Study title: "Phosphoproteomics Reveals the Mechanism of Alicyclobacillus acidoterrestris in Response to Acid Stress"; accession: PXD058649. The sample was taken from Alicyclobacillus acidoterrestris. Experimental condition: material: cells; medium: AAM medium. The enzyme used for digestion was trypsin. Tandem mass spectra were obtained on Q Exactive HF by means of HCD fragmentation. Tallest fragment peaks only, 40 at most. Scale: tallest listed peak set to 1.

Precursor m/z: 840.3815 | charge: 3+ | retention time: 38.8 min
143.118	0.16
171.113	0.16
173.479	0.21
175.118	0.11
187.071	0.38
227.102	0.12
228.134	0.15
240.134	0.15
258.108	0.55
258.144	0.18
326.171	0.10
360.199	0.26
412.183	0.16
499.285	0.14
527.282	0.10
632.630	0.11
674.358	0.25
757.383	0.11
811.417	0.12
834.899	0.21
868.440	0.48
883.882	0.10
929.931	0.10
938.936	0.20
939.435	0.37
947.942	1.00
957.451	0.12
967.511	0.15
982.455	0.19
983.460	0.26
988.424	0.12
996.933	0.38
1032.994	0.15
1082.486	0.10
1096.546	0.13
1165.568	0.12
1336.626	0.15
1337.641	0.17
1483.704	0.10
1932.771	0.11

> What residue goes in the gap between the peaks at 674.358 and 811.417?
Observed difference: 137.059. Matching residue: histidine (H). Residue mass: 137.059.

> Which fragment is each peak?
947.942 y19-H3PO4^2+, 258.108 b3, 868.440 y9, 187.071 b2, 996.933 y19^2+, 360.199 y4, 674.358 y7, 834.899 y17-H3PO4^2+, 1337.641 y14-H3PO4 iso1, 143.118 internal AV-CO, 412.183 internal PEGQ, 171.113 internal AV, 967.511 y10, 228.134 internal NI, 1336.626 y14-H3PO4, 1032.994 y21-H3PO4^2+, 499.285 a6, 1096.546 y11, 1165.568 y12-H3PO4, 811.417 y8, 227.102 internal PE, 988.424 y19-NH3^2+, 175.118 y1, 1483.704 y15-H3PO4, 527.282 b6, 883.882 y17^2+

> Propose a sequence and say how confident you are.
GEAVGLPEGQFGNS(+79.97)EVGHSNIGAGR
Estimated probability: 0.99

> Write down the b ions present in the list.
b2, b3 and b6.

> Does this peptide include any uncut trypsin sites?
It has none.